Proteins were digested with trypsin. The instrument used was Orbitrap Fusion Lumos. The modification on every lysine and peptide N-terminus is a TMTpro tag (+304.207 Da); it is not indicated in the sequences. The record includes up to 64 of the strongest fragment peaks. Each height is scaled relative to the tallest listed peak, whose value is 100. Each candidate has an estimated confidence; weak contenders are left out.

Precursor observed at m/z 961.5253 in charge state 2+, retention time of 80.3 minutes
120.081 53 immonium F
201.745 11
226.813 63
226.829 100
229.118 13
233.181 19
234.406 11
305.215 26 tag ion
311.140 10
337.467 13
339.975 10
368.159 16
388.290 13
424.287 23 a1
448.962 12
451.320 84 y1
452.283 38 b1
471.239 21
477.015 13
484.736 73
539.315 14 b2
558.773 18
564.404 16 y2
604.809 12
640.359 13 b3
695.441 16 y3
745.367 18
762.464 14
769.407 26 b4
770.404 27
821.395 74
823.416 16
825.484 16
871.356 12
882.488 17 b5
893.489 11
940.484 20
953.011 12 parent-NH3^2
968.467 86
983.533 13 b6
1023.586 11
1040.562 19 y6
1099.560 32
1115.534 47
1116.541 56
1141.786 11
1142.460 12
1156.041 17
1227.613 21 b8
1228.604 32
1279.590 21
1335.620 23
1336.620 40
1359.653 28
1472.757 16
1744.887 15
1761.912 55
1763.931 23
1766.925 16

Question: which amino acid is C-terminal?
Lysine, i.e. K.

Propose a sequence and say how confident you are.
FSTELTDEMIK
Certainty: 99%

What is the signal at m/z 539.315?
Peak at m/z 539.315, assigned b2: the first 2 residues (FS), charge 1+.